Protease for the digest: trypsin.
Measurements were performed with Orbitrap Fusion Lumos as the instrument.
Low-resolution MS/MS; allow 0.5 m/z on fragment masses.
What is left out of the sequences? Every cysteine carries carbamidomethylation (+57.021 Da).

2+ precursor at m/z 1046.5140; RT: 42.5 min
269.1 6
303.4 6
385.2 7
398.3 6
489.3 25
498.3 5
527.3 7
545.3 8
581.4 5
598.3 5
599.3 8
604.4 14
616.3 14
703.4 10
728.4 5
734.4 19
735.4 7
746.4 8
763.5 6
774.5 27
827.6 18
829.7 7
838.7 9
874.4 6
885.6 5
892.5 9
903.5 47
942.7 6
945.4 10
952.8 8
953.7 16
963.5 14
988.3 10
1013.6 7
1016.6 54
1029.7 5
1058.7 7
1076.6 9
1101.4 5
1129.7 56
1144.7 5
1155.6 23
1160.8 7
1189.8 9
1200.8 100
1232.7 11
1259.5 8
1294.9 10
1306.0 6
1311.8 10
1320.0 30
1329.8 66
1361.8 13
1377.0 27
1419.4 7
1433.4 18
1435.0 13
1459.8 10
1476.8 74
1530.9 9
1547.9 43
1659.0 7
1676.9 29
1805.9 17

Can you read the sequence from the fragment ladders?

The neutral mass is 2091.013 Da for the 2+ precursor at m/z 1046.5140.

y ladder (C-terminus first), start = water + proton (19.018):
y2 303.4: +284.4 = possibly F + H, or H + M(+15.99), or K/Q + R
y 489.3: +185.9 = possibly W, or A + D, or E + G, or S + V
y 604.4: +115.1 = D
y 703.4: +99.0 = V
y 774.5: +71.1 = A
y 903.5: +129.0 = E
y 1016.6: +113.1 = L/I
y 1129.7: +113.1 = L/I
y 1200.8: +71.1 = A
y 1329.8: +129.0 = E
y 1476.8: +147.0 = F
y 1547.9: +71.1 = A
y 1676.9: +129.0 = E
y 1805.9: +129.0 = E
Mass difference, last y ion to MH+: 286.1 = a gap (residues unknown)

Here is the b series, read from the N-terminus and starting from a proton (1.007):
b 545.3: +544.3 = a gap (residues unknown)
b 616.3: +71.0 = A
b 763.5: +147.2 = F
b 892.5: +129.0 = E
b 963.5: +71.0 = A
b 1076.6: +113.1 = L/I
b 1189.8: +113.2 = L/I

Together the steps give [286.1 Da]EEAFEALLEAVD[185.9 Da][284.4 Da], with each open stretch written as its mass. L = Leu or Ile.

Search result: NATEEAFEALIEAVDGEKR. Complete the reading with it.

The gap of 286.1 is NAT, calculated 286.128.
The gap of 185.9 is GE, calculated 186.064.
The gap of 284.4 is KR, calculated 284.196.
The peptide's calculated mass is 2091.012 Da.

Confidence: 99%
Matched peaks: 303.4 = y2 +KR, 489.3 = y4 +GE, 604.4 = y5 +D, 703.4 = y6 +V, 774.5 = y7 +A, 903.5 = y8 +E, 1016.6 = y9 +I, 1129.7 = y10 +L, 1200.8 = y11 +A, 1329.8 = y12 +E, 1476.8 = y13 +F, 1547.9 = y14 +A, 1676.9 = y15 +E, 1805.9 = y16 +E, 545.3 = b5, 616.3 = b6 +A, 763.5 = b7 +F, 892.5 = b8 +E, 963.5 = b9 +A, 1076.6 = b10 +L, 1189.8 = b11 +I, 885.6 = y8-18, 1311.8 = y12-18, 1459.8 = y13-17, 1530.9 = y14-17, 1659.0 = y15-18, 269.1 = b3-18, 398.3 = b4-18, 527.3 = b5-18, 598.3 = b6-18, 599.3 = b6-17, 746.4 = b7-17, 874.4 = b8-18, 945.4 = b9-18, 1058.7 = b10-18